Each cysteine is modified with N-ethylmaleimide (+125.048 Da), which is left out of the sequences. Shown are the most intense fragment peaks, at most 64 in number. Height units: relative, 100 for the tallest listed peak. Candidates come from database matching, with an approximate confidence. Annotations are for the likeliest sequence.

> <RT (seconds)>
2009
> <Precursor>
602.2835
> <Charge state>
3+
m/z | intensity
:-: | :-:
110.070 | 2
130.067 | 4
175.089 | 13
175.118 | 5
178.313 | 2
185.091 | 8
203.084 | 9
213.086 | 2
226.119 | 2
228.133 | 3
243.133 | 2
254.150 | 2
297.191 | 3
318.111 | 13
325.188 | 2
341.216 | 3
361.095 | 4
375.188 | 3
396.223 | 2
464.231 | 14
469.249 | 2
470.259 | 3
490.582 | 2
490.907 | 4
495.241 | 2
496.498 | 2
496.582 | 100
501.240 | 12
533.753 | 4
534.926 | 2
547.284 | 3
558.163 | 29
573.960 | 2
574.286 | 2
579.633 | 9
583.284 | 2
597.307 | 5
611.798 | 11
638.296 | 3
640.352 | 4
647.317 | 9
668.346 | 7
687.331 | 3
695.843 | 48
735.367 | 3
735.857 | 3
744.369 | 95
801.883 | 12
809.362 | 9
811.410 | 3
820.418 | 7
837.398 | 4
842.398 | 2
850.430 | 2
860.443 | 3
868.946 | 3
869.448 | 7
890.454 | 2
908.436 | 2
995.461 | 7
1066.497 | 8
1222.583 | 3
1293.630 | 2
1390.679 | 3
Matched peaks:
110.07: Imm-H
175.09: a2
175.12: y1
185.09: internal-DP-28
203.08: b2
213.09: internal-DP
226.12: internal-PAG
228.13: internal-AGV
318.11: b3
325.19: internal-PAGV
396.22: internal-PAGVA
496.58: y15^3
501.24: y4
533.75: y10^2
534.93: y16^3
574.29: y11-18^2
583.28: y11^2
611.80: y12^2
638.30: y5
647.32: y13^2
687.33: y14-17^2
695.84: y14^2
735.37: y15-18^2
735.86: y15-17^2
744.37: y15^2
801.88: y16^2
809.36: y7
837.40: y17^2
908.44: y8
995.46: y9
1066.50: y10
1222.58: y12
1293.63: y13
1390.68: y14
What it could be:
1. MADPPAGVASVGNHPNDR (confidence 99%)
Calculated monoisotopic mass: 1803.8322 Da
Precursor error: -2.0 ppm
Cleavages seen: 14 of 17
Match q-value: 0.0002
Measured neutral mass: 1803.829 Da
Termini: one end was not made by the enzyme
Stretches of unproven order: G12-N13, P15-D17

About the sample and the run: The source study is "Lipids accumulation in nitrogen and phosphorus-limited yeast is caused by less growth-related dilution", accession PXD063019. The study covers Yarrowia lipolytica and Rhodotorula toruloides. Sample conditions: strain: IFO0880; material: cells; method: label-free data-dependent acquisition, Orbitrap Fusion Lumos. Proteolysis was carried out with trypsin. The spectra were recorded with HCD fragmentation.